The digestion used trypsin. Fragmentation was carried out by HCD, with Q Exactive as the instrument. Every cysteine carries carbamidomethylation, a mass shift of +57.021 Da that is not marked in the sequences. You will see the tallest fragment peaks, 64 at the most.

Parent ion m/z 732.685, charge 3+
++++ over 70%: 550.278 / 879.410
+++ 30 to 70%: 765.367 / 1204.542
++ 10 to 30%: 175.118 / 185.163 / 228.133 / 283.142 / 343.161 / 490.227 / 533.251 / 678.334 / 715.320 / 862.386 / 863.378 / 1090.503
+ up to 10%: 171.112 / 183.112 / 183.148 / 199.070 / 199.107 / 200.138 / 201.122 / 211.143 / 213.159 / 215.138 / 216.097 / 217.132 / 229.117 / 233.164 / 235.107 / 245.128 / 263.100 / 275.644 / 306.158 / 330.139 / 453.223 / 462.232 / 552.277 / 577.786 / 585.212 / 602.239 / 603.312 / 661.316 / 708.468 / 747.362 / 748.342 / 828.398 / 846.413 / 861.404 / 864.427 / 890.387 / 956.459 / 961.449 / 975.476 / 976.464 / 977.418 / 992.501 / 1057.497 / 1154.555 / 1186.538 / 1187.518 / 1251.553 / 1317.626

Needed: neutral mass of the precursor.
Multiplying (m/z − 1.00728) by 3 gives a neutral mass of 2195.033 Da.

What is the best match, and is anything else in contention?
{"GGLDFLKDDENINSQPFMR": "very high"}

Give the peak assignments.
internal GL = 171.112, y1 = 175.118, a3 = 200.138, internal LD-CO = 201.122, internal SQ = 216.097, internal PF-CO = 217.132, b3 = 228.133, internal LD = 229.117, internal DF-CO = 235.107, internal PF = 245.128, internal DF = 263.100, y4++ = 275.644, y2 = 306.158, internal NSQ = 330.139, b4 = 343.161, y3 = 453.223, a5 = 462.232, b5 = 490.227, y4-NH3 = 533.251, y4 = 550.278, b6 = 603.312, y5-NH3 = 661.316, y5 = 678.334, y6-H2O = 747.362, y6-NH3 = 748.342, y6 = 765.367, y7-H2O = 861.404, y7-NH3 = 862.386, y7 = 879.410, b9 = 961.449, y8-NH3 = 975.476, y8 = 992.501, b10 = 1090.503, b11-H2O = 1186.538, b11-NH3 = 1187.518, b11 = 1204.542, b12 = 1317.626

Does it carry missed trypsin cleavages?
Number missed: 1, directly after K7.

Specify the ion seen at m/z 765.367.
The peak at m/z 765.367 belongs to y6, i.e. the last 6 residues (SQPFMR), charge 1+.

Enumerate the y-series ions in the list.
y1, y2, y3, y4, y5, y6, y7 and y8.

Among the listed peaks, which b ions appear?
b3, b4, b5, b6, b9, b10, b11 and b12.